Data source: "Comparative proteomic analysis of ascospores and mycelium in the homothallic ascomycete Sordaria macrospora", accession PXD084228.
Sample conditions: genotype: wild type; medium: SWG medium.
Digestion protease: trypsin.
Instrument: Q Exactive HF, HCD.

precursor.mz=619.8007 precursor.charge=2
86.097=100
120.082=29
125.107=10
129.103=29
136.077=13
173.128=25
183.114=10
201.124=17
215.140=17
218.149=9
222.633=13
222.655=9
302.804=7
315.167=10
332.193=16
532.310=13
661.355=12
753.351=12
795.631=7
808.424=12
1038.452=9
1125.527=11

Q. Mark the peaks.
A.
ion	m/z
y2 +AK	218.149
y3 +N	332.193
y5 +SI	532.310
y6 +E	661.355
y7 +F	808.424
b2 +LS	201.124
y1-H2O	129.103
y3-NH3	315.167
b2-H2O	183.114
a2	173.128
L/I immonium	86.097
F immonium	120.082

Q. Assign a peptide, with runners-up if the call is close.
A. LSDDFESINAK
How sure: near certain